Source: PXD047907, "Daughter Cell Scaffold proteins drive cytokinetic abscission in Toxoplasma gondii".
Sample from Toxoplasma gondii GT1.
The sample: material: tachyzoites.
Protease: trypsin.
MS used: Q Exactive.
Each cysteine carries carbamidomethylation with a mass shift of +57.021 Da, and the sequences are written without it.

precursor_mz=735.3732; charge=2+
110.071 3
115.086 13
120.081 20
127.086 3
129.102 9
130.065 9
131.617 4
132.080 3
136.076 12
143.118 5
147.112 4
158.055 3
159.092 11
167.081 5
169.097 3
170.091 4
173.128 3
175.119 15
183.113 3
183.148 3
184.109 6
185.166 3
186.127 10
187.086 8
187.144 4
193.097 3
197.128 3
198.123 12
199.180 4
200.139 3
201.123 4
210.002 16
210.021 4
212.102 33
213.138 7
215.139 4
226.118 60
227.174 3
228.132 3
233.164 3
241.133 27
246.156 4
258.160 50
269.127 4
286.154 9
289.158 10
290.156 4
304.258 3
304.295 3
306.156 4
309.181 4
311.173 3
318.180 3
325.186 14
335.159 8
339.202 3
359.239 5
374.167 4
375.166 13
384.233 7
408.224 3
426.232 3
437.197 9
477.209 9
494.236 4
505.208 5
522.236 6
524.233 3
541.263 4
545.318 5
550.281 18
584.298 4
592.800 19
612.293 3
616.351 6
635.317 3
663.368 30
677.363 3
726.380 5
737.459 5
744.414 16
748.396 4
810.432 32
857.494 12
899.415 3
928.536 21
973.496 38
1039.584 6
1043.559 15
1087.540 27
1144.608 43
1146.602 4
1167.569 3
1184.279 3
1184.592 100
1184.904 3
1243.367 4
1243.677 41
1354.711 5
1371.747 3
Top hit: WVPNYFLLMMR
Conf.: almost certain
Elemental formula: C71H104N16O14S2
Precursor error: -2.8 ppm
Explained intensity: 41%
Source protein: Serine/threonine-protein kinase ROP18 (ROP18, Q2PAY2)
Protein positions: 348-358
Protein's organism: Toxoplasma gondii
Order not fixed by the main ion series: W1-V2
Peak annotations:
  120.081 imm F
  136.076 imm Y
  159.092 imm W
  175.119 y1
  258.160 a2
  286.154 b2
  306.156 y2
  311.173 int. VPN
  375.166 int. PNY
  437.197 y3
  522.236 int. PNYF
  550.281 y4
  592.800 y9++
  635.317 int. PNYFL
  663.368 y5
  748.396 int. PNYFLL
  810.432 y6
  973.496 y7
  1087.540 y8
  1167.569 y9-NH3
  1184.592 y9